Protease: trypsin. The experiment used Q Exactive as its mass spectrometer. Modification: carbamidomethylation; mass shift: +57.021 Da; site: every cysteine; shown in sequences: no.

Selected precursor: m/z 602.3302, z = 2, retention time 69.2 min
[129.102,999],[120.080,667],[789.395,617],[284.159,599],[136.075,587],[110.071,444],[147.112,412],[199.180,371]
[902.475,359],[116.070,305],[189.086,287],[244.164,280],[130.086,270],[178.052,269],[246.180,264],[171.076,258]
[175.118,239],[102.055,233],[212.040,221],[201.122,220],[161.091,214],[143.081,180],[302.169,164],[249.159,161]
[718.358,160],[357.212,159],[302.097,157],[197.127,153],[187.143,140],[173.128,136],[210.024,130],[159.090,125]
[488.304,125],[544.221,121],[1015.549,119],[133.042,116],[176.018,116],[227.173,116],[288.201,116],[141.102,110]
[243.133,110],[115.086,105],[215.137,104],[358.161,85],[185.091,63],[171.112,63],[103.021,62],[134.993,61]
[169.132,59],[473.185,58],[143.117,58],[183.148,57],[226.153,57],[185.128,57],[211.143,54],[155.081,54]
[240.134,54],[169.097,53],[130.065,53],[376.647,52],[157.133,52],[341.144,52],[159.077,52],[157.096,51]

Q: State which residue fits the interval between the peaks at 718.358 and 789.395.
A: A residue mass of 71.037, that of alanine (A), matches the observed gap of 71.037.

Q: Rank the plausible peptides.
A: STLLADDLEVK, probability 0.90

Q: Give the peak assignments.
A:
y(1) 147.112
y(2) 246.180
y(4) 488.304
y(6) 718.358
y(7) 789.395
y(8) 902.475
y(9) 1015.549
b(2) 189.086
b(3) 302.169
y(1)-H2O 129.102
y(1)-NH3 130.086
y(3)-H2O 357.212
b(2)-H2O 171.076
b(3)-H2O 284.159
a(2) 161.091
internal-ADD 302.097
internal-DLE 358.161
internal-DDLE 473.185
imm(E) 102.055